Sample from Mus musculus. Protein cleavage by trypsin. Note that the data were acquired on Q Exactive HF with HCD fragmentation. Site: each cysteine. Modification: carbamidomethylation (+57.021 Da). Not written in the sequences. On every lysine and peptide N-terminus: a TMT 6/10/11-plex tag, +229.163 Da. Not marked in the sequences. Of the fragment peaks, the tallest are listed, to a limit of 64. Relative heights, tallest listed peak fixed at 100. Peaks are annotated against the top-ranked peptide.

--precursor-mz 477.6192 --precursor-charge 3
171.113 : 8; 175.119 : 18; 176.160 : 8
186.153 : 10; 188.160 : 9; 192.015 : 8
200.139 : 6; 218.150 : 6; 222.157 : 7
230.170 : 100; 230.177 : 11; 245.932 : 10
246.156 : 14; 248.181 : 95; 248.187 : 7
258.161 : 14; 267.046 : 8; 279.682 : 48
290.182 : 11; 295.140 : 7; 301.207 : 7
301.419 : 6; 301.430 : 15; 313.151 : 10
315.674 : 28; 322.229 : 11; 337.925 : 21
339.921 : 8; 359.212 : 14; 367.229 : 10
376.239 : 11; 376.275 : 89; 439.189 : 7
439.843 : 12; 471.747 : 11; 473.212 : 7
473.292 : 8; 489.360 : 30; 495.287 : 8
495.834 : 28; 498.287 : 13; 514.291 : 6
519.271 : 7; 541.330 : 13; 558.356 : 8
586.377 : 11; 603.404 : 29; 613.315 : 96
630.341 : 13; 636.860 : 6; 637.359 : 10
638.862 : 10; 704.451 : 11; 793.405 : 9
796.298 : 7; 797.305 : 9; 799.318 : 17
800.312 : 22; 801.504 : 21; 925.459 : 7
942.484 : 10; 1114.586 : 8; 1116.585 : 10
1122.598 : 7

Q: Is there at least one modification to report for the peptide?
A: Negative.

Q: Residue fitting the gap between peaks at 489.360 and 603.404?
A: It works out to 114.044, which fits asparagine (N) (residue mass 114.043).

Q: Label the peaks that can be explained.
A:
376.275: y1 +K
489.360: y2 +I
603.404: y3 +N
704.451: y4 +T
801.504: y5 +P
359.212: b1 +E
258.161: b2++ +R
630.341: b3 +D
315.674: b3++
942.484: b6 +PTN
471.747: b6++
586.377: y3-NH3
498.287: b2-NH3
613.315: b3-NH3
925.459: b6-NH3
295.140: int(PTN-H2O)
313.151: int(PTN)
230.170: intact tag

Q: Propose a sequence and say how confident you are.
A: {"ERDPTNIK": "99%"}